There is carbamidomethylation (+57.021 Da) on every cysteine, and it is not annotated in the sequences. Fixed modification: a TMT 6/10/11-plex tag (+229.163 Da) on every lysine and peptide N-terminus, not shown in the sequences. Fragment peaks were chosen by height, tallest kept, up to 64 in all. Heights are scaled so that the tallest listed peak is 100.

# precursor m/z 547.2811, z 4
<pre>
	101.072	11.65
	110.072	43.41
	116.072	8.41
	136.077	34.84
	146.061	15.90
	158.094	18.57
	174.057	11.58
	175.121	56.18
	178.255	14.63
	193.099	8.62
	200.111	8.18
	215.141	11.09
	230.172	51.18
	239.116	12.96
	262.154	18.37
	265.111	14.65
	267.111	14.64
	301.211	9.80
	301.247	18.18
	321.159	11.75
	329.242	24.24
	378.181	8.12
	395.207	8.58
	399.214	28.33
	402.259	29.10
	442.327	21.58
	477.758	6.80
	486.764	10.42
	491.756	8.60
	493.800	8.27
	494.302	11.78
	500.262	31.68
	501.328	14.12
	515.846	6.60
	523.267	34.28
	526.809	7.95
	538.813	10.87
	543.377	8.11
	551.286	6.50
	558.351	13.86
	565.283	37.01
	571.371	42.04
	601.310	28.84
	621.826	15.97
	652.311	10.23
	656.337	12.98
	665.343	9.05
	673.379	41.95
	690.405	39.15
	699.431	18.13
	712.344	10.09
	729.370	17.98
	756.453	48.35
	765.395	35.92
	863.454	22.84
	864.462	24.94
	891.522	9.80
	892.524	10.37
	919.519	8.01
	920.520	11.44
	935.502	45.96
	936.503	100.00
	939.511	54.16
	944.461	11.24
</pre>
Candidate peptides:
1) ATVGDW(kyn)HELSQQTTHSR | high, 90%
Elemental formula: C89[13C]4H145N28[15N]O32; Monoisotopic mass: 2185.0715 Da; Error: +10.9 ppm; Bond coverage: 15 of 16; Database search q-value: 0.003; Source protein: Putative signal transduction protein with CBS and DRTGG domains (Dhaf_2409, B8FTK3); Position in protein: 207-223; Precursor neutral mass: 2185.095 Da; Residues whose order the peaks leave open: H7-E8
Assignments: y1 (175.121), y2 (262.154), y3 (399.214), y3^2 (200.111), y4 (500.262), y5 (601.310), y6 (729.370), y8 (944.461), b1 (301.211), b2 (402.259), b3 (501.328), b4 (558.351), b5 (673.379), b6 (863.454), b8^2 (565.283), b9^2 (621.826), b10^2 (665.343), y1-17 (158.094), y6-17 (712.344), b7-18^2 (491.756), b10-18^2 (656.337), imm Q (101.072), imm H (110.072), tag ion (230.172), b6 isotope (864.462)

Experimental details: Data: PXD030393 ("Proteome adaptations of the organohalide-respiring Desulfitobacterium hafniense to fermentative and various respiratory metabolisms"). Derived from Desulfitobacterium hafniense DCB-2. Experimental condition: strain: DCB-2; material: cells; extract: OFF-Gel peptide fraction; fraction: 08. Proteins were subjected to digestion with trypsin. MS instrument: Orbitrap Fusion Lumos | fragmentation: HCD.